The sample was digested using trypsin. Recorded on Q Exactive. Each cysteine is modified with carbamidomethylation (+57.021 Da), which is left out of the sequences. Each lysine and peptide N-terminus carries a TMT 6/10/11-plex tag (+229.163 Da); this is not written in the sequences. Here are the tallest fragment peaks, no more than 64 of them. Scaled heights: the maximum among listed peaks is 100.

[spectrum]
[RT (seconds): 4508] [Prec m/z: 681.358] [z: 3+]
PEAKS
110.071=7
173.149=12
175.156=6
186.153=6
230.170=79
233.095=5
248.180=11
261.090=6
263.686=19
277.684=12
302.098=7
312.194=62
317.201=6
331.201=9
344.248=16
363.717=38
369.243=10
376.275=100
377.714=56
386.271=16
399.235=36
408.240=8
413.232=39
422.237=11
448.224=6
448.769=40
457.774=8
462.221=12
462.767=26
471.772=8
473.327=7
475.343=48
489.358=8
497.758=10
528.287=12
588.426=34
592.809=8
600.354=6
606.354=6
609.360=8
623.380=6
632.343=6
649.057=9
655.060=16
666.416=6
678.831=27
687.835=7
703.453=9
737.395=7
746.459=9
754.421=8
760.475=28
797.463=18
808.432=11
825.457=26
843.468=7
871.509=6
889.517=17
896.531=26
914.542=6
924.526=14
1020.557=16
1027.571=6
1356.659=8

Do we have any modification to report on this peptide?
Yes - phosphorylation on S4.

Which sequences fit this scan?
RPAS[Phospho]MAVMEGDLVK (0.99)

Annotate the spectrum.
376.275: y1+, 475.343: y2+, 588.426: y3+, 703.453: y4+, 760.475: y5+, 889.517: y6+, 1020.557: y7+, 386.271: b1+, 277.684: b3++, 462.221: b6++, 871.509: y6-H2O+, 623.380: b4-H3PO4+, 312.194: b4-H3PO4++, 754.421: b5-H3PO4+, 377.714: b5-H3PO4++, 825.457: b6-H3PO4+, 413.232: b6-H3PO4++, 924.526: b7-H3PO4+, 462.767: b7-H3PO4++, 528.287: b8-H3PO4++, 592.809: b9-H3PO4++, 1356.659: b11-H3PO4+, 678.831: b11-H3PO4++, 233.095: int(ME-CO), 261.090: int(ME), 302.098: int(EGD), 230.170: tag ion

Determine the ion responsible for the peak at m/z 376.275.
The signal at m/z 376.275 corresponds to y1+, namely the last residue (K), charge 1+.

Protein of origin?
Rho GTPase-activating protein 17 (ARHGAP17, Q68EM7), residues 481 to 494.

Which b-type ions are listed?
b1, b3 and b6.

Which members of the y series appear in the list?
y1, y2, y3, y4, y5, y6 and y7.